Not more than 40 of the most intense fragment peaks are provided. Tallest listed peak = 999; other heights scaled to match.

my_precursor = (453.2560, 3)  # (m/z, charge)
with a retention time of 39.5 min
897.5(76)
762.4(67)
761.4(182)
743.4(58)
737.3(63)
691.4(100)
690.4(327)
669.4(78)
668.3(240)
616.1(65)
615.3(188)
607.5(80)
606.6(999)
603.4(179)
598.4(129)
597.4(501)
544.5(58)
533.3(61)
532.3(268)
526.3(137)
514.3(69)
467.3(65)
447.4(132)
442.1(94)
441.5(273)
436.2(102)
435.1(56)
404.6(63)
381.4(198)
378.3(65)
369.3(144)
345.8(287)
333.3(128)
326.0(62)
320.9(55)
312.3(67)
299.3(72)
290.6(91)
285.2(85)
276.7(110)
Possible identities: {"LRGQAAASAAKADK": "very high"}
Calculated monoisotopic mass: 1356.7474 Da
Mass error: -0.9 ppm
Backbone bonds with an ion: 7 of 13
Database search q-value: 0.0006
Protein match: 60S ribosomal protein L8-3 (KIW84_033644, A0A9D4XWB9)
Organism: Pisum sativum
Measured neutral mass: 1356.746 Da
Identified fragments: 532.3 [y5], 603.4 [y6], 690.4 [y7], 345.8 [y7++], 761.4 [y8], 381.4 [y8++], 526.3 [b5], 597.4 [b6], 668.3 [b7], 378.3 [b8++], 897.5 [b10], 606.6 [b13++], 514.3 [y5-H2O], 743.4 [y8-H2O], 737.3 [b8-H2O], 369.3 [b8-H2O++], 447.4 [prec-H2O+++], 533.3 [y5 isotope], 598.4 [b6 isotope], 669.4 [b7 isotope], 691.4 [y7 isotope], 762.4 [y8 isotope]

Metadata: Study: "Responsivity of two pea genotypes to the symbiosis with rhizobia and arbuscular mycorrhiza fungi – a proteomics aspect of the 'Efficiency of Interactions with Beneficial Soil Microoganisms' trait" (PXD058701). The sample was prepared from Lathyrus oleraceus. Cleavage enzyme: trypsin. Recorded with CID fragmentation (instrument: LTQ Orbitrap). The fragment scans are low resolution (about ±0.5 m/z).